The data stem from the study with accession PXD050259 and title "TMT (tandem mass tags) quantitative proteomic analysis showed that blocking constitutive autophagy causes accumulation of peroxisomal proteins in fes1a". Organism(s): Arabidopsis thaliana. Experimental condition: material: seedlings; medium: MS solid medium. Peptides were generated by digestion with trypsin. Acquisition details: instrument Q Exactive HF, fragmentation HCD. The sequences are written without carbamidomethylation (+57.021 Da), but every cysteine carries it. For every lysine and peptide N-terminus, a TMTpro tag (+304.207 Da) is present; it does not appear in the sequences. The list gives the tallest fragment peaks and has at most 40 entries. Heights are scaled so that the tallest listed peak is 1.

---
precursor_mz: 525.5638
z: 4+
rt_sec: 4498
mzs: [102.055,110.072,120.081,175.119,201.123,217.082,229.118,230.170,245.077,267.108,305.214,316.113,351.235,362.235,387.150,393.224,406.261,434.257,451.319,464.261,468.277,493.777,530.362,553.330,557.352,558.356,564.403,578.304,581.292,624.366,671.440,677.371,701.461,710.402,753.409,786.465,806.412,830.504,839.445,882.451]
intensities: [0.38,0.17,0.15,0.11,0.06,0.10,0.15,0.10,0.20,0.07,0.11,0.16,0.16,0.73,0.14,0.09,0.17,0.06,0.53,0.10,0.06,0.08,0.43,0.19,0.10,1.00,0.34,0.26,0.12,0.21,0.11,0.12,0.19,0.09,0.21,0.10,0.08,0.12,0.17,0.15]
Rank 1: GPVIDEAALVEHLK
Est. probability: 0.99
Mods: only the fixed ones
Formula: C83[13C]14H161N19[15N]4O27
Monoisotopic mass: 2098.2283 Da
Precursor error: -1.1 ppm
Cleavages seen: 9 of 13
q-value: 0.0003
Ion assignments:
| m/z | ion |
|---|---|
| 102.055 | immonium E |
| 110.072 | immonium H |
| 201.123 | ID-CO internal |
| 217.082 | DE-CO internal |
| 229.118 | ID internal |
| 245.077 | DE internal |
| 267.108 | EH internal |
| 305.214 | intact tag |
| 316.113 | DEA internal |
| 351.235 | y(3)²⁺ |
| 362.235 | b(1) |
| 387.150 | DEAA internal |
| 451.319 | y(1) |
| 530.362 | a(3) |
| 557.352 | y(7)²⁺ |
| 558.356 | b(3) |
| 564.403 | y(2) |
| 671.440 | b(4) |
| 701.461 | y(3) |
| 786.465 | b(5) |
| 830.504 | y(4) |